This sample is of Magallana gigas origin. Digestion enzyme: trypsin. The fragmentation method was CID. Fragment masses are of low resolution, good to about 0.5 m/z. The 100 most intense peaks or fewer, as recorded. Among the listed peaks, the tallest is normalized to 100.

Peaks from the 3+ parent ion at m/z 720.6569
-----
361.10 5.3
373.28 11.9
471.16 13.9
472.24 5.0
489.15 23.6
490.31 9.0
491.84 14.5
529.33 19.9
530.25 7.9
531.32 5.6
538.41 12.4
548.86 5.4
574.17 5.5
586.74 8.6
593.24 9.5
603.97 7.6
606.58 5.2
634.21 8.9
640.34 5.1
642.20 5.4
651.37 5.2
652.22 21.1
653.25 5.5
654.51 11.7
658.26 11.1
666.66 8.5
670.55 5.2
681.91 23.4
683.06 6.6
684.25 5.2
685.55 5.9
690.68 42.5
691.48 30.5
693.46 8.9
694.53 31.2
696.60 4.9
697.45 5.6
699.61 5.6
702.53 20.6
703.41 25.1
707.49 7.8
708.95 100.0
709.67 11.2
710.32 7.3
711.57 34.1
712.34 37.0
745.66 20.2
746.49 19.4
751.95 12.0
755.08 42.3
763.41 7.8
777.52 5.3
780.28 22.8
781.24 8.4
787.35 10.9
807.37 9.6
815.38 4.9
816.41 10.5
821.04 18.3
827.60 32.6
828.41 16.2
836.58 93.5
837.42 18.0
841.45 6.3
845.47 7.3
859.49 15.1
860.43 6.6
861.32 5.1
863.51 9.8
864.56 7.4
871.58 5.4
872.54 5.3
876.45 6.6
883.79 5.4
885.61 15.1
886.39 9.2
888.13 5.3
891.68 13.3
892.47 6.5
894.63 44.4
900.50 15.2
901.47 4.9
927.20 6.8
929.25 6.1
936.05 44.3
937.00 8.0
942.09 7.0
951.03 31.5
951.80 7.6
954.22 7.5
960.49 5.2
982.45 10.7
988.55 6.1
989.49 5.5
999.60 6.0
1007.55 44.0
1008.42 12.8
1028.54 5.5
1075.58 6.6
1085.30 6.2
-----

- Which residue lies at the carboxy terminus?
  K, that is, lysine.

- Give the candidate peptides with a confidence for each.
  GSDTGAYQC[+71.0371]MSENSEGVLLK
Estimated confidence: highly likely, 90%

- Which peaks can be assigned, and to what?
  361.10: b4 | 373.28: y3 | 471.16: b6-H2O | 489.15: b6 | 490.31: b6 13C | 529.33: y5 | 530.25: y5 13C | 538.41: y10^2 | 586.74: b11^2 | 603.97: y11^2 | 634.21: b7-H2O | 640.34: y6-H2O | 652.22: b7 | 653.25: b7 13C | 658.26: y6 | 690.68: y12^2 | 751.95: b14^2 | 755.08: y13^2 | 780.28: b8 | 781.24: b8 13C | 807.37: b15-H2O^2 | 816.41: b15^2 | 836.58: y14^2 | 841.45: y8-H2O | 859.49: y8 | 860.43: y8 13C | 894.63: b17^2 | 900.50: y16^2 | 951.03: y17^2 or b18^2 | 988.55: y9 | 1007.55: b19^2 | 1075.58: y10 | 1085.30: b10

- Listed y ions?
  y3, y5, y6, y8, y9, y10, y11, y12, y13, y14 and y16.

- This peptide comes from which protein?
  Ig-like domain-containing protein (A0A8W8NE56), residues 394 to 413; it is shared, with other genes numbering 3.

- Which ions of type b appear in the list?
  b4, b6, b7, b8, b10, b11, b14, b15, b17 and b19.

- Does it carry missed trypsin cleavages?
  Zero.